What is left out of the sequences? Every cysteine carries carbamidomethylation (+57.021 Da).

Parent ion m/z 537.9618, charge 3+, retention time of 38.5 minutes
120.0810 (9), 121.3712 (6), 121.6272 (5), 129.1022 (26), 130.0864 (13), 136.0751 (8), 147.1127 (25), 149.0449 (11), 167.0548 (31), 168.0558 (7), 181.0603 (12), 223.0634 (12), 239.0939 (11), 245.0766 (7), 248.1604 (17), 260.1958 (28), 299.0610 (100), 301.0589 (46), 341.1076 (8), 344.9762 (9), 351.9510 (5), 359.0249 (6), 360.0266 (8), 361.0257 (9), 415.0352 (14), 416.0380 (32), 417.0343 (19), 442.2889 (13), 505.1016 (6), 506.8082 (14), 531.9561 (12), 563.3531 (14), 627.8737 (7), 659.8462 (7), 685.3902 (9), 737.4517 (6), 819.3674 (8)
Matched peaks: 129.1022 (y(1)-H2O) | 130.0864 (y(1)-NH3) | 147.1127 (y(1)) | 248.1604 (y(2)) | 341.1076 (b(3)-NH3) | 442.2889 (y(8)++) | 506.8082 (y(9)++) | 531.9561 (precursor-H2O+++) | 563.3531 (y(10)++) | 627.8737 (y(11)++) | 685.3902 (y(12)++)
Shortlist:
#1 QNDEIEIRPGLVTK	99%
Modified residues: none; Elemental formula: C69H118N20O24; Monoisotopic mass: 1610.8628 Da; Error: +0.5 ppm; Share of listed intensity explained: 27%; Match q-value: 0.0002

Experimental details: Taxon: Aspergillus brasiliensis CBS 101740. Experimental condition: strain: CBS 101740; material: conidia; treatment: pulsed light; dose: 1.24 J/cm2. The protein sample was treated with trypsin for digestion. Data acquired on Q Exactive HF.